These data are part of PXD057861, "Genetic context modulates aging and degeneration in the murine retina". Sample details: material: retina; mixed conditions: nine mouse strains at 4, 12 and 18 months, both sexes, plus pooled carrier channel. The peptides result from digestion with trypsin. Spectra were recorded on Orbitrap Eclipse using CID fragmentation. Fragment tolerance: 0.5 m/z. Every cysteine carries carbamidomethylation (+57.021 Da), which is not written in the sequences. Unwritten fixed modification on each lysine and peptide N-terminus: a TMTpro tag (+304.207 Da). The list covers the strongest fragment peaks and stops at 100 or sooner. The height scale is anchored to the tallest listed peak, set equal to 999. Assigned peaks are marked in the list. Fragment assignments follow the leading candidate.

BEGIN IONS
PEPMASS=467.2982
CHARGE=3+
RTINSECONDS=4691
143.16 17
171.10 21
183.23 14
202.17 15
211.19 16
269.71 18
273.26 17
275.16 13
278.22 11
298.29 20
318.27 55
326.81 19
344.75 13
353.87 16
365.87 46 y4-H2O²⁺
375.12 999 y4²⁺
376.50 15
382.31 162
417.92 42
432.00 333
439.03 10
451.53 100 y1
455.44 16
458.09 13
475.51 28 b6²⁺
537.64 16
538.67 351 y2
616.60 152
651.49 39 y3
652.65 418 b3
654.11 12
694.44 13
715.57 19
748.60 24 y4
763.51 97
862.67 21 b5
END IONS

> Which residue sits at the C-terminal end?
That is lysine (K).

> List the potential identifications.
AYIPISK, probability 98%

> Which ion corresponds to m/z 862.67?
Peak m/z 862.67 -> b5: the first 5 residues (AYIPI), charge 1+.

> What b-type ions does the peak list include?
b3, b5 and b6.

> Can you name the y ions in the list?
y1, y2, y3 and y4.